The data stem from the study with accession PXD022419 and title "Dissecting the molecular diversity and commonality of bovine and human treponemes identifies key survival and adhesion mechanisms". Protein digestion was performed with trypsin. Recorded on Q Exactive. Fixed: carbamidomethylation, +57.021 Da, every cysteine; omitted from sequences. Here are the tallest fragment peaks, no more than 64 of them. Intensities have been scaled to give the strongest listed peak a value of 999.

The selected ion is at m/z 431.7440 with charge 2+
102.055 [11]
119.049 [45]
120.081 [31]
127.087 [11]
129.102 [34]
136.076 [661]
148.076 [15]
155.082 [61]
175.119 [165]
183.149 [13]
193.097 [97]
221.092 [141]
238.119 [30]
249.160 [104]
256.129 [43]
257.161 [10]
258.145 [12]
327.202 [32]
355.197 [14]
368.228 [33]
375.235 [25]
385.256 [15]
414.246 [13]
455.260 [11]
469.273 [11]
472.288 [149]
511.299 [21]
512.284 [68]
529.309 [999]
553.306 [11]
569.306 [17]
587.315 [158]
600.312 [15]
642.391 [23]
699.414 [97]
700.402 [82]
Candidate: YGIPGTVR
Reliability: very high, 98%
Lower-ranked matches: none in contention
Formula: C39H63N11O11
Calculated mass: 861.4709 Da
Matched intensity: 76%
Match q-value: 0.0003
Observed mass: 861.473 Da
Order not fixed by the main ion series: P4-G5, T6-V7
Assignments:
175.119	y1
375.235	y3
529.309	y5
642.391	y6
699.414	y7
221.092	b2
257.161	y2-NH3
414.246	y4-H2O
511.299	y5-H2O
512.284	y5-NH3
193.097	a2
127.087	internal PG-CO
155.082	internal PG
238.119	internal PGT-H2O
256.129	internal PGT
258.145	internal GTV
355.197	internal PGTV
136.076	imm. Y